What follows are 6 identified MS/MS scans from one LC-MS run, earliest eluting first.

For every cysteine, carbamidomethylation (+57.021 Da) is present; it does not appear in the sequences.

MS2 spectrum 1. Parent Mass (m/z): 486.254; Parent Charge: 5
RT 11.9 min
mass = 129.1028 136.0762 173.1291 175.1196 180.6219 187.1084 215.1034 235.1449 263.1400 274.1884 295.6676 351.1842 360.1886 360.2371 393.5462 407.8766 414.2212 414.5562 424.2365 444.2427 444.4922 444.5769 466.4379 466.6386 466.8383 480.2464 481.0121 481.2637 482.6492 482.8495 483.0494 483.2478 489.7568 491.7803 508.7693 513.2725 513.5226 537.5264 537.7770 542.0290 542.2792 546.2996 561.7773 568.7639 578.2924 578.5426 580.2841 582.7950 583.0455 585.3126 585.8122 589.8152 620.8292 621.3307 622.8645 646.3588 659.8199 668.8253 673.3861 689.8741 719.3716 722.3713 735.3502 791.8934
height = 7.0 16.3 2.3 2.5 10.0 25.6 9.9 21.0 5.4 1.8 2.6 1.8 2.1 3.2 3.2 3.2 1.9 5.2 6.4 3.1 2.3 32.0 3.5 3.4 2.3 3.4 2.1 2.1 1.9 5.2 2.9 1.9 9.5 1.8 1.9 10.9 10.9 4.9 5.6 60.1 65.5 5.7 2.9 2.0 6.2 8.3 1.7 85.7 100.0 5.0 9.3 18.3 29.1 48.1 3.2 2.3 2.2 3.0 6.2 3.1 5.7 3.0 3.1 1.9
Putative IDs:
1. VYDERKEESISLMKETEGKR (99%)
Modified residues: none | Theoretical neutral mass: 2426.2111 Da | Explained intensity: 21% | Protein's organism: Homo sapiens | Order not fixed by the main ion series: D3-E8, T16-E17, G18-K19
Peak assignments:
235.1449: a2
589.8152: y10^2
136.0762: Imm-Y
180.6219: y3^2
489.7568: y8^2
424.2365: y7^2
719.3716: y6
546.2996: y9^2
263.1400: b2
482.8495: p-NH3^5
466.4379: y19^5
466.6386: y19^5 iso1
360.2371: y3
393.5462: y10^3
689.8741: y12^2
722.3713: y18^3
668.8253: b11^2
483.0494: p-NH3^5 iso1
295.6676: y5^2
175.1196: y1
646.3588: y11^2
466.8383: y19^5 iso2
659.8199: b11-H2O^2
360.1886: y6^2
568.7639: b9^2
482.6492: p-H2O^5
483.2478: p-NH3^5 iso2
351.1842: y6-H2O^2

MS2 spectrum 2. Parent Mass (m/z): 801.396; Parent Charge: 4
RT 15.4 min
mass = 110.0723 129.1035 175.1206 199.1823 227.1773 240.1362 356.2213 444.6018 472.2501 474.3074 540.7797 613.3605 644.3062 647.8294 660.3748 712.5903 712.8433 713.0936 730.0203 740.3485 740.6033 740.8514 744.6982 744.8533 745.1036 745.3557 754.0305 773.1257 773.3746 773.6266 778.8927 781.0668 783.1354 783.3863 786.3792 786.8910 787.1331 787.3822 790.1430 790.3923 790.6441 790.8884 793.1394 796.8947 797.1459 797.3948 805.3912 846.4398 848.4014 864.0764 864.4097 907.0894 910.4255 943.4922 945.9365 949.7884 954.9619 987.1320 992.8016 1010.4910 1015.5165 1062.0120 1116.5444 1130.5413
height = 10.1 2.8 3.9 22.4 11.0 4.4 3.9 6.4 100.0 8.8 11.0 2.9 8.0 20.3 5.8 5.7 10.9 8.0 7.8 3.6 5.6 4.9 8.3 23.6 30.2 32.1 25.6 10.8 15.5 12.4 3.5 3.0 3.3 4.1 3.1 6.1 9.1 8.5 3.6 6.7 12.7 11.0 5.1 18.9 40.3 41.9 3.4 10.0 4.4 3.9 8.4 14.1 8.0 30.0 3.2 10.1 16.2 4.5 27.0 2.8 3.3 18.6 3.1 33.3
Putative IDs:
1. LIEKECLEKESRDYDVDHPGEADSVLR (99%)
Modified residues: only the fixed ones | Theoretical neutral mass: 3201.5248 Da | Explained intensity: 84% | Protein's organism: Homo sapiens | Order not fixed by the main ion series: C6-E8, K9-E10, S11-D15, V16-D17, A22-D23, S24-L26
Peak assignments:
472.2501: y9^2
797.3948: p-NH3^4 iso1
797.1459: p-NH3^4
1130.5413: b18^2
745.3557: y25^4 iso2
745.1036: y25^4 iso1
943.4922: y9
992.8016: y25^3
754.0305: b18^3
744.8533: y25^4
199.1823: a2
647.8294: y12^2
796.8947: p-H2O^4
1062.0120: b17^2
954.9619: b15^2
773.3746: y26^4 iso1
907.0894: y23^3
773.6266: y26^4 iso2
540.7797: y10^2
227.1773: b2
712.8433: y24^4 iso1
773.1257: y26^4
110.0723: Imm-H
949.7884: y24^3
846.4398: y8
474.3074: y4
864.4097: y22^3 iso1
713.0936: y24^4 iso2
910.4255: b23^3
644.3062: y17^3
730.0203: y19^3
660.3748: y6
712.5903: y24^4
848.4014: b21^3
864.0764: y22^3
356.2213: b3
175.1206: y1
805.3912: b20^3
1015.5165: b8
786.3792: b19^3
613.3605: b5

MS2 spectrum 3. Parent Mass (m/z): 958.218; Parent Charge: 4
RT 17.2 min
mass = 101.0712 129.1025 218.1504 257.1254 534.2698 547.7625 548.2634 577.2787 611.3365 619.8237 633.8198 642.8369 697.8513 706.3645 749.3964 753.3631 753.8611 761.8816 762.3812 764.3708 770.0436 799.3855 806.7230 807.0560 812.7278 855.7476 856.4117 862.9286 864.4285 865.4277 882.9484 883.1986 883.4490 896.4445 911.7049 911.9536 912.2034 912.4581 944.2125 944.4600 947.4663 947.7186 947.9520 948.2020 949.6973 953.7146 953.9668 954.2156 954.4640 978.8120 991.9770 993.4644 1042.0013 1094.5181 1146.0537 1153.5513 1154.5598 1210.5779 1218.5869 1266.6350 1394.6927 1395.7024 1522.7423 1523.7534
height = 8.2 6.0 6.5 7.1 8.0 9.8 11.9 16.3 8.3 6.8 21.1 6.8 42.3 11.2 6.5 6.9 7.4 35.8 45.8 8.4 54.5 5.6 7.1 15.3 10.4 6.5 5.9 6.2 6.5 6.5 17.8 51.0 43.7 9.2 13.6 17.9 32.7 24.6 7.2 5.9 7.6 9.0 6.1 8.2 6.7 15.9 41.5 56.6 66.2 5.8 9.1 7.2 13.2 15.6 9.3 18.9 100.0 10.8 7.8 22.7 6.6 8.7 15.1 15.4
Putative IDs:
1. ADDPLRLDQELQQPQTQEKTSNSLTEDSKMANAK (90%)
Modified residues: none | Theoretical neutral mass: 3828.8436 Da | Explained intensity: 86% | Protein's organism: Homo sapiens | Order not fixed by the main ion series: A1-D2, P4-D8, Q9-E10, P14-Q15, T16-E18, K19-L24, S28-K29, M30-N32, A33-K34
Peak assignments:
1154.5598: y21^2
954.4640: p-NH3^4 iso2
954.2156: p-NH3^4 iso1
770.0436: y21^3
883.1986: y31^4 iso1
762.3812: b13^2 iso1
883.4490: y31^4 iso2
697.8513: b12^2
953.9668: p-NH3^4
761.8816: b13^2
912.2034: y32^4 iso2
912.4581: y32^4 iso3
1266.6350: b11
633.8198: b11^2
1153.5513: b10
911.9536: y32^4 iso1
882.9484: y31^4
577.2787: b10^2
953.7146: p-H2O^4
1094.5181: y10
1523.7534: b13 iso1
1522.7423: b13
911.7049: y32^4
1042.0013: y19^2
548.2634: y10^2 iso1
812.7278: y22^3
547.7625: y10^2
1146.0537: y21-NH3^2
896.4445: b8
1395.7024: b12 iso1
101.0712: Imm-Q
534.2698: y5
1218.5869: y22^2
753.8611: b13-NH3^2 iso1
993.4644: y9
257.1254: internal QQ
753.3631: b13-NH3^2
1394.6927: b12
865.4277: b15-H2O^2
864.4285: y8
218.1504: y2
749.3964: y7
862.9286: y16^2
129.1025: y1-H2O
978.8120: y26^3

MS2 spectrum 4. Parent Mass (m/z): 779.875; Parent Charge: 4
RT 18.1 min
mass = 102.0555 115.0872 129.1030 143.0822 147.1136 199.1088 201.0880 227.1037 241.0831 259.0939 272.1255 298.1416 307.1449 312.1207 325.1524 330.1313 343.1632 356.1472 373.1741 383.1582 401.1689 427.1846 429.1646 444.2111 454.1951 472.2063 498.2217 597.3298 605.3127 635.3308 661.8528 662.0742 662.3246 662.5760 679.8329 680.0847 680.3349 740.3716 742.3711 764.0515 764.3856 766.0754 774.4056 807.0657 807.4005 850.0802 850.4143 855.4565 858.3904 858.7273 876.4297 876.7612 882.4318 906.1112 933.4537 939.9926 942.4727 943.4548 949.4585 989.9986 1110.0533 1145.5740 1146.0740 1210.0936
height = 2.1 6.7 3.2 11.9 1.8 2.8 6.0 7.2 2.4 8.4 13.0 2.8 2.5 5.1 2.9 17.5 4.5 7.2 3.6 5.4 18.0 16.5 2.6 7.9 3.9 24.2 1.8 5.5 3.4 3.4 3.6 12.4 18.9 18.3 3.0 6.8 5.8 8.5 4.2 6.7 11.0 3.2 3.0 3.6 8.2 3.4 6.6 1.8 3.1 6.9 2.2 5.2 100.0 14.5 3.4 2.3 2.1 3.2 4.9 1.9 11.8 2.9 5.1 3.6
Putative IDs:
1. AAEEAPEEAPEDAARAADEPQLLHGAGICK (99%)
Modified residues: only the fixed ones | Theoretical neutral mass: 3115.4517 Da | Explained intensity: 76% | Protein's organism: Homo sapiens | Order not fixed by the main ion series: P10-D18, P20-L22, G25-I28
Peak assignments:
882.4318: y25^3
472.2063: b5
401.1689: b4
330.1313: internal AEE
427.1846: internal EEAP
906.1112: y26^3
272.1255: b3
143.0822: b2
1110.0533: y21^2
764.3856: y22^3 iso1
740.3716: y21^3
259.0939: internal EE
807.4005: y23^3 iso1
444.2111: a5
356.1472: internal PEE
227.1037: internal PE
115.0872: a2
764.0515: y22^3
850.4143: y24^3 iso1
201.0880: internal AE
597.3298: y11^2
383.1582: b4-H2O
312.1207: internal AEE-H2O
1146.0740: y22^2 iso1
742.3711: y7
454.1951: b5-H2O
1210.0936: y23^2
661.8528: y12^2
373.1741: a4
807.0657: y23^3
850.0802: y24^3
605.3127: y6
129.1030: y1-H2O
1145.5740: y22^2
199.1088: internal PE-CO
298.1416: internal EAP
307.1449: y2
241.0831: internal EE-H2O
102.0555: Imm-E
147.1136: y1
855.4565: y8

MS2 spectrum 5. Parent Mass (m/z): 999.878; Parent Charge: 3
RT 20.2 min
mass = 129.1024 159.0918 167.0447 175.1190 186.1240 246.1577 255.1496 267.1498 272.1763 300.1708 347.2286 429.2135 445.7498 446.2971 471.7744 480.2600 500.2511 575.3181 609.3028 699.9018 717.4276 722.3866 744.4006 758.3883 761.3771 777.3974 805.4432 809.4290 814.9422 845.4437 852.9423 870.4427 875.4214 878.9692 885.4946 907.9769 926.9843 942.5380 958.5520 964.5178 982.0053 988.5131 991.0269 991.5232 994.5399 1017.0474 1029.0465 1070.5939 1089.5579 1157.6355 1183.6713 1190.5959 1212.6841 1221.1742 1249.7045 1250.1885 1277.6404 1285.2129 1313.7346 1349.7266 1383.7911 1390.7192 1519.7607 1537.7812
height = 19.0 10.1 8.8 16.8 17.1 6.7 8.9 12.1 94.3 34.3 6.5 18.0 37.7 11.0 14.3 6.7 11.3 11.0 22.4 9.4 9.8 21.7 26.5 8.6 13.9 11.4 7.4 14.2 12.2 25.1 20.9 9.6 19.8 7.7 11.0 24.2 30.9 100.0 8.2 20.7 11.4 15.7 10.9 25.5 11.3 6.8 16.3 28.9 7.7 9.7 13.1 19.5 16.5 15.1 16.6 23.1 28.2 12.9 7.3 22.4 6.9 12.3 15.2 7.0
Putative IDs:
1. WIEAGPVVLKHPASEAEIQPQTQVTLR (90%)
Modified residues: none | Theoretical neutral mass: 2996.6084 Da | Explained intensity: 45% | Protein's organism: Homo sapiens | Order not fixed by the main ion series: W1-I2, P6-L9, K10-A13, S14-E17, P20-Q21, T22-L26
Peak assignments:
942.5380: y8
272.1763: a2
300.1708: b2
1070.5939: y9
907.9769: b17^2
1349.7266: y25^2
964.5178: b18^2
429.2135: b3
186.1240: y3-H2O^2
175.1190: y1
1249.7045: y23^2
1212.6841: b11-H2O
1221.1742: y22^2
471.7744: y8^2
1183.6713: y10
1285.2129: y24^2
500.2511: b4
159.0918: Imm-W
717.4276: y6
699.9018: b13^2
1017.0474: y18^2

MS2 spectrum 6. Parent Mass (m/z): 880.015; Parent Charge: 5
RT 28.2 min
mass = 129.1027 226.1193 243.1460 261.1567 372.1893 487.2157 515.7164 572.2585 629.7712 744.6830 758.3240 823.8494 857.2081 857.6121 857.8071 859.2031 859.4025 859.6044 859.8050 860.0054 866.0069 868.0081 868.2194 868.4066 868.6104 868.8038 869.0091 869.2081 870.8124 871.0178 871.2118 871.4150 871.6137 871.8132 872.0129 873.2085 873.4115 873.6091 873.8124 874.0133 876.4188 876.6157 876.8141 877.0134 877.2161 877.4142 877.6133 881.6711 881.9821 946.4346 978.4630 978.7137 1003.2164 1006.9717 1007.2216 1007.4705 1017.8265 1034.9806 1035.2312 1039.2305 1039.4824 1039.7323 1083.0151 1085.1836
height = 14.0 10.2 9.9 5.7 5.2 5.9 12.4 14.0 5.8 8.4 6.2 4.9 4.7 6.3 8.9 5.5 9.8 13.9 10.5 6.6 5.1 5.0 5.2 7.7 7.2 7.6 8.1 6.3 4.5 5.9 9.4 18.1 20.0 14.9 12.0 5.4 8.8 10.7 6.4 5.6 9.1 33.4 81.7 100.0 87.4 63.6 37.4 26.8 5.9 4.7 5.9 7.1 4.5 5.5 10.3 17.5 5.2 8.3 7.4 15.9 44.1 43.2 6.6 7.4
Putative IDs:
1. NKEDQYDHLDAADMTKVEKSTNEAMEWMNNKLNLQNK (90%)
Modified residues: none | Theoretical neutral mass: 4395.0206 Da | Explained intensity: 44% | Protein's organism: Homo sapiens | Order not fixed by the main ion series: Q5-H8, A11-D13, T15-K19, S20-Q35, N36-K37
Peak assignments:
877.0134: p-NH3^5 iso2
877.2161: p-NH3^5 iso3
876.8141: p-NH3^5 iso1
876.6157: p-NH3^5
572.2585: b9^2
129.1027: y1-H2O
515.7164: b8^2
226.1193: b2-NH3
243.1460: b2
876.4188: p-H2O^5
744.6830: b19^3
1085.1836: y28^3
1083.0151: y18^2
758.3240: b13^2
487.2157: b4
629.7712: b10^2
261.1567: y2
372.1893: b3
823.8494: b14^2
857.2081: y36^5

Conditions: Source species: Homo sapiens. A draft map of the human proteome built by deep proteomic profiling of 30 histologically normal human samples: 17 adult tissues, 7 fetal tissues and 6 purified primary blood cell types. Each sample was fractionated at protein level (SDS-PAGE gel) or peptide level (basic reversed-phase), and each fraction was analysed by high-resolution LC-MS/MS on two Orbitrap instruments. Experimental condition: clinical group: histologically normal; time: fetal; material: ovary; extract: basic reversed-phase peptide fractionation; method: basic reversed-phase fractionation, LTQ Orbitrap Velos; fraction: 15. Digestion of the proteins employed trypsin. Fragmented using HCD.